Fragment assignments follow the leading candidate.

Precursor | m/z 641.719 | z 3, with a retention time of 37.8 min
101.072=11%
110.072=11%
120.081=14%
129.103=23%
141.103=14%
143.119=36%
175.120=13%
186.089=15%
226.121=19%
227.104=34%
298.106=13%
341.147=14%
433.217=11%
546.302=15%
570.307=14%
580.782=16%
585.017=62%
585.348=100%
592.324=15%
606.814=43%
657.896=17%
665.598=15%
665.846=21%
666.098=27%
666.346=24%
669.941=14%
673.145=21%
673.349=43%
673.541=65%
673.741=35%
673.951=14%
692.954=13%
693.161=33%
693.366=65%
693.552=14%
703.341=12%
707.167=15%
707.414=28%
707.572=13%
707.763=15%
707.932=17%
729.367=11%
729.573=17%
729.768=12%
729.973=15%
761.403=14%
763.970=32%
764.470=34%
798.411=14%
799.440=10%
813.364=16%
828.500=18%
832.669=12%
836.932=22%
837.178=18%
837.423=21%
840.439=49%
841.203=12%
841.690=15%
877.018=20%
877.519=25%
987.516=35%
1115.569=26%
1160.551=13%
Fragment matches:
175.120 → y_1
657.896 → y_11++
763.970 → y_13++
828.500 → y_14++
877.018 → y_15++
585.017 → y_15+++
585.348 → y_5-H2O
143.119 → a_2
764.470 → y_13++ iso1
877.519 → y_15++ iso1
Putative IDs:
#1 GLPEIVIDLEKIKSNVR 90%
Modifications: none
Molecular formula: C86H151N23O26
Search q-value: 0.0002
Source protein: Alanine racemase (DEACI_3794, A0A8S0X205)
Residues the ladder does not order: G1-L2, I5-V6, I7-V16

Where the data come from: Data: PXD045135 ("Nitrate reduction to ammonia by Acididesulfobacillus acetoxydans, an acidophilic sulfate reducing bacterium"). Sample origin: Acididesulfobacillus acetoxydans. Experimental condition: strain: DSM 29876; material: cells; medium: anoxic basal medium with glycerol and yeast extract; time: mid-exponential phase; treatment: sulfate as electron acceptor (20 mM sulfate). Digestion was done with trypsin. Run on Orbitrap Exploris 480, fragmented with HCD.